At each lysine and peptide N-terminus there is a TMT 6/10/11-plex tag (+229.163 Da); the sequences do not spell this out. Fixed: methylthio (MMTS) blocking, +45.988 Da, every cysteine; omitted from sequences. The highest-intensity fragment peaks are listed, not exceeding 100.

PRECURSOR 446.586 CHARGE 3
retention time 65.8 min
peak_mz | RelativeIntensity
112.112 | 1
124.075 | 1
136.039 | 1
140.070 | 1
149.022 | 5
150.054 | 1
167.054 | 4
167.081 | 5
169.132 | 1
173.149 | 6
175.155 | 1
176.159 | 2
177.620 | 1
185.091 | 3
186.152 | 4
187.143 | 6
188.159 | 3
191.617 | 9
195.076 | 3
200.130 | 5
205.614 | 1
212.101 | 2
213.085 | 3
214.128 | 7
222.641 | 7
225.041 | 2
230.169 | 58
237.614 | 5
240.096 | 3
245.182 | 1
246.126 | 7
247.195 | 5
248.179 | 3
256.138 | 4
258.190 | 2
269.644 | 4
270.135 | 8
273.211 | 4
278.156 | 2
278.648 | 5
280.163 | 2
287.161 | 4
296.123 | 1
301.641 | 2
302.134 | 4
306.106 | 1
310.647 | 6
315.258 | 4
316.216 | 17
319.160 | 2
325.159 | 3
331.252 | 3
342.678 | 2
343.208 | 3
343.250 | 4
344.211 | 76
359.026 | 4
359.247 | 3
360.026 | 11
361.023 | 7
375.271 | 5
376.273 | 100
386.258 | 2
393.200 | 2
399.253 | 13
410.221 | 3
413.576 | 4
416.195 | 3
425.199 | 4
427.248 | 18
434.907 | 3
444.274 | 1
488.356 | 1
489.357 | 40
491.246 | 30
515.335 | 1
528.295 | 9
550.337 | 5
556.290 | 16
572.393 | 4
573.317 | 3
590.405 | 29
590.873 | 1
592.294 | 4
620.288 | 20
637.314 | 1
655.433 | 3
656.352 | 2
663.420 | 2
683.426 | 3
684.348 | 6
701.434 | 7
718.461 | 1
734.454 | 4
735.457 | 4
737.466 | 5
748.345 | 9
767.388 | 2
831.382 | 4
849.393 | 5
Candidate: NM(+15.99)EQTIK
Confidence: 99%
PTMs: oxidation on M2
Calculated mass: 1336.7426 Da
Backbone bonds with an ion: 6 of 6
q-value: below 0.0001
Measured neutral mass: 1336.736 Da
Stretches of unproven order: none
What each peak is:
y1 376.273
b1 344.211
intact tag 230.169
y2 489.357
b2 491.246
y3 590.405
b3 620.288
b2-CH4SO 427.248
a1 316.216
b3-CH4SO 556.290
b4 748.345
y4-NH3 701.434
b4-CH4SO 684.348
b5 849.393
a3 592.294
b5-H2O 831.382
y3-H2O 572.393
y1-NH3 359.247
y4 718.461
y2 2+ 245.182

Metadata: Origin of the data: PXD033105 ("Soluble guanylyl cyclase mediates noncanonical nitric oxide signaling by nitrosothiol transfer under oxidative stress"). Species listed for the study: Mus musculus and Rattus norvegicus. enzyme=trypsin. Acquisition instrument: Q Exactive HF.